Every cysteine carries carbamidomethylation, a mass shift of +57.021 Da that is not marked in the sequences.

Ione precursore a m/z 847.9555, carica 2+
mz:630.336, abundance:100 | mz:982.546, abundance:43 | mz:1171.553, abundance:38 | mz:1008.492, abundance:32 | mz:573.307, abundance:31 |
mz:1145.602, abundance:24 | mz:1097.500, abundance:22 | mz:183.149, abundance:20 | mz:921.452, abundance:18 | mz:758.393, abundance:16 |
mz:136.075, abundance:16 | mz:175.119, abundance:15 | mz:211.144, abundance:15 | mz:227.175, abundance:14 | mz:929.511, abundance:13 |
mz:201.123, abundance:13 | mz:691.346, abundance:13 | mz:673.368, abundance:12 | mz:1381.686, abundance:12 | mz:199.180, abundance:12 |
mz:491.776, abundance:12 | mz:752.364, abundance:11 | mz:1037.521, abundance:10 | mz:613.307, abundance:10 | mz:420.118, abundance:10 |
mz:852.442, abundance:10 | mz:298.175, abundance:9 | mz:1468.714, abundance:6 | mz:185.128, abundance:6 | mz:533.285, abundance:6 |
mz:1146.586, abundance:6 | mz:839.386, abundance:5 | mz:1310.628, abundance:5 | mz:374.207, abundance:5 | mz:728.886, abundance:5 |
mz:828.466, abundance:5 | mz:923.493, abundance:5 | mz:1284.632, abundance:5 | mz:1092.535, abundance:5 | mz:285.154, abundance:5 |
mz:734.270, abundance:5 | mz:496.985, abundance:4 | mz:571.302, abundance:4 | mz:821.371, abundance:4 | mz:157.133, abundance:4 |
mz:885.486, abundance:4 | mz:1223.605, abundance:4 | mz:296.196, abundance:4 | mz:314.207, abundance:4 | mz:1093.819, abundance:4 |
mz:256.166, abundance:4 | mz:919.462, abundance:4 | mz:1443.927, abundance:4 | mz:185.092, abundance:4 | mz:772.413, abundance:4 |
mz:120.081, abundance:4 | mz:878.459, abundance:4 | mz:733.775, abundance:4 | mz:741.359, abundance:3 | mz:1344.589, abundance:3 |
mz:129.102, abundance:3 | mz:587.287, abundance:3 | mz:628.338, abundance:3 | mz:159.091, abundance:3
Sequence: LLSPIYSYQPPFNR
Posterior probability: 90%
Molecular formula: C81H119N19O21
Monoisotopic mass: 1693.8828 Da
Precursor error: +8.1 ppm
Bonds covered: 10 of 13
Protein: 3 beta-hydroxysteroid dehydrogenase/Delta 5-->4-isomerase type 2 (HSD3B2, P26439)
Residues the ladder does not order: P11-N13
Explained peaks: 175.119 -> y1 +R | 533.285 -> y4 +PFN | 630.336 -> y5 +P | 758.393 -> y6 +Q | 921.452 -> y7 +Y | 1008.492 -> y8 +S | 1171.553 -> y9 +Y | 1284.632 -> y10 +I | 1381.686 -> y11 +P | 691.346 -> y11++ | 1468.714 -> y12 +S | 227.175 -> b2 +LL | 314.207 -> b3 +S | 613.307 -> y5-NH3 | 741.359 -> y6-NH3 | 296.196 -> b3-H2O | 199.180 -> a2 | 183.149 -> PI-CO internal | 185.092 -> SP internal | 201.123 -> LS internal | 211.144 -> PI internal | 298.175 -> LSP internal | 374.207 -> PIY internal | 752.364 -> PIYSYQ internal | 120.081 -> immonium F | 136.075 -> immonium Y

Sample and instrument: This sample is of Homo sapiens origin. Fragmentation was carried out by HCD.